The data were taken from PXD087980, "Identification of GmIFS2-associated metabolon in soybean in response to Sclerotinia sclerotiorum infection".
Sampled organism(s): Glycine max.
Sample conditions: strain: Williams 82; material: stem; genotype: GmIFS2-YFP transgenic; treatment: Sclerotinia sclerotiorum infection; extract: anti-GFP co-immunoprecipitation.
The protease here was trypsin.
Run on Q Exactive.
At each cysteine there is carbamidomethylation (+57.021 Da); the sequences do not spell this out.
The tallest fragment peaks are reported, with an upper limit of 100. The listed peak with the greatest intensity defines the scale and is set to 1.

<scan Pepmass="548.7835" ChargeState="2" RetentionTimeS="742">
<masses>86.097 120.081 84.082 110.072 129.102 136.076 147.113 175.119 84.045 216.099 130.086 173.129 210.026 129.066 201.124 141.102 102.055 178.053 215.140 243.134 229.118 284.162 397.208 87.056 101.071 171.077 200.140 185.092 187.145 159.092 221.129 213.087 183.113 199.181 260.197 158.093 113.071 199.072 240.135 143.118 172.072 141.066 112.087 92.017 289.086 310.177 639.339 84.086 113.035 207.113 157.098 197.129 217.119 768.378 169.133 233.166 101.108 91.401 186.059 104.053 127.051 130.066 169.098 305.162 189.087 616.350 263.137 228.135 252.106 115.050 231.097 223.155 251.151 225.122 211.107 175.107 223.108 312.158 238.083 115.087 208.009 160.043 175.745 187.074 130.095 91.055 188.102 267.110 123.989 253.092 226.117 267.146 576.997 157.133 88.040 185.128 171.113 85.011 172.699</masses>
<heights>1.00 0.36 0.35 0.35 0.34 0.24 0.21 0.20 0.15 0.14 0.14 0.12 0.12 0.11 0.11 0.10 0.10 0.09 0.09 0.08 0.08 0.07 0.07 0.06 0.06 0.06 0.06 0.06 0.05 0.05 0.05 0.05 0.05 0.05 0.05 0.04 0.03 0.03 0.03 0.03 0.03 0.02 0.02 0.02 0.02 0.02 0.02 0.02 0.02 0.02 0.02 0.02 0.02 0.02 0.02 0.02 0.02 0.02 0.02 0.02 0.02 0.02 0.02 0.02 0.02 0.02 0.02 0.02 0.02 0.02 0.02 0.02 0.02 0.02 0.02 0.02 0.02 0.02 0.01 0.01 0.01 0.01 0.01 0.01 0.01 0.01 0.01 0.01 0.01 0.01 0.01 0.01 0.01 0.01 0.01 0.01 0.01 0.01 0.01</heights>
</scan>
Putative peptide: TNLELESYK, probability 0.99
Chemical formula: C48H77N11O18; Theoretical neutral mass: 1095.5448 Da; Precursor mass error: +7.0 ppm; Share of listed intensity explained: 46%; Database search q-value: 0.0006; Measured neutral mass: 1095.552 Da; Order not fixed by the main ion series: T1-N2, L5-E6
Peaks accounted for: 84.045 = Imm-E-H2O, 84.082 = Imm-K-NH3, 86.097 = Imm-L/I, 87.056 = Imm-N, 101.108 = Imm-K, 102.055 = Imm-E, 129.102 = y1-H2O, 130.086 = y1-NH3, 136.076 = Imm-Y, 147.113 = y1, 188.102 = a2, 199.072 = b2-NH3, 216.099 = b2, 310.177 = y2, 312.158 = b3-NH3, 397.208 = y3, 639.339 = y5, 768.378 = y6